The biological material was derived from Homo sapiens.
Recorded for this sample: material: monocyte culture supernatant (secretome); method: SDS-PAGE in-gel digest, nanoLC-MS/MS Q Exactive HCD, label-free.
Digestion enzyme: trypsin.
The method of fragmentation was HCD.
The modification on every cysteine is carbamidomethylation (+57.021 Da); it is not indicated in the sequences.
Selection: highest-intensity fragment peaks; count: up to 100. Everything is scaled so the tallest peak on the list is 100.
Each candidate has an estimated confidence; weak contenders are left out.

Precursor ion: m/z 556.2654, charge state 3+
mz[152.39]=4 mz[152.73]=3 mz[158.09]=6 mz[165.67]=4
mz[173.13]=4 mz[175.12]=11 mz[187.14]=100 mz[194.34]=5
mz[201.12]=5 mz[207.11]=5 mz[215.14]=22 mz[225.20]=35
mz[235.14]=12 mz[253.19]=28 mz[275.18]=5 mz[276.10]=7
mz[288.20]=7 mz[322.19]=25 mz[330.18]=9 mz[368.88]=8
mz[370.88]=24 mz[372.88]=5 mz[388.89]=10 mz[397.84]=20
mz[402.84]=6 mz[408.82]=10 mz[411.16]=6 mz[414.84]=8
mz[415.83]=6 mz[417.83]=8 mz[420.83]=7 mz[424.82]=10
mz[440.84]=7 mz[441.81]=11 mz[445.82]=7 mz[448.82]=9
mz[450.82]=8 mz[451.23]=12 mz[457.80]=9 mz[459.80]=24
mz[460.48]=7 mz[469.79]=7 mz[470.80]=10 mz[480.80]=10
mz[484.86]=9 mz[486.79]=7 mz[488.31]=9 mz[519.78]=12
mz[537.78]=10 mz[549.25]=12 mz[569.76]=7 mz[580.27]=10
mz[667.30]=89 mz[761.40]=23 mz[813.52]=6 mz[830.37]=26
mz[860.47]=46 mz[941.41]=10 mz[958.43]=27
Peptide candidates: {"TLFSLM(ox)QYSEEFR": 0.99}
Mods: oxidation on M6
Chemical formula: C75H111N17O24S
Theoretical neutral mass: 1665.7709 Da
Precursor error: +2.1 ppm
Explained intensity: 38%
Cleavages seen: 8 of 12
Protein match: Integrin alpha-M (ITGAM, P11215)
Residues: 185-197
Protein's organism: Homo sapiens
Residues whose order the peaks leave open: T1-L2, F3-M6
Matched peaks: a2 (187.14); y5 (667.30); y7 (958.43); y6 (830.37); y2 (322.19); b2 (215.14); y3 (451.23); y1 (175.12); y4 (580.27); y1-NH3 (158.09)